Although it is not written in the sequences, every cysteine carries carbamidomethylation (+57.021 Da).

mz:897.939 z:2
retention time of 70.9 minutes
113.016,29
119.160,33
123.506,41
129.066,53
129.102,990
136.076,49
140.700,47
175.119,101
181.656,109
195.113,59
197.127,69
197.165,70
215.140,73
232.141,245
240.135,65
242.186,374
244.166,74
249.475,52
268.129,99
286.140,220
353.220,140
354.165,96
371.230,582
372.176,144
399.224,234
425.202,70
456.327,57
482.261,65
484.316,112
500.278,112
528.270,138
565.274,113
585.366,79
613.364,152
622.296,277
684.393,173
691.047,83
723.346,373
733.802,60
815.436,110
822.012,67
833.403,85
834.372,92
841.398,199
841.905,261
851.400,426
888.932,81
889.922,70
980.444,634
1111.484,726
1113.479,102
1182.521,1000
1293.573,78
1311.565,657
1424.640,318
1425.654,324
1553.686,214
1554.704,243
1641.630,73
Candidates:
- LKELEAMEQTGGFEGR	99%
Elemental formula: C76H123N21O27S; Explained intensity: 67%; Taxon: Mycobacterium tuberculosis; Stretches of unproven order: G12-E14
Explained peaks: y1 175.119; y2 232.141; y5 565.274; y6 622.296; y7 723.346; y8 851.400; y9 980.444; y10 1111.484; y11 1182.521; y12 1311.565; y13 1424.640; y14 1553.686; y15++ 841.398; b2 242.186; b3 371.230; b4 484.316; b6 684.393; b7 815.436; y8-NH3 834.372; b3-H2O 353.220; parent-H2O++ 888.932; int. ELE-H2O 354.165; int. ELE 372.176; y15++ 13C 841.905; y13 13C 1425.654

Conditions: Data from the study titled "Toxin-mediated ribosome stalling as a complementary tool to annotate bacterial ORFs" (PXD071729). The sample was taken from Mycobacterium tuberculosis H37Rv. The sample was digested using trypsin. Measured on Orbitrap Eclipse.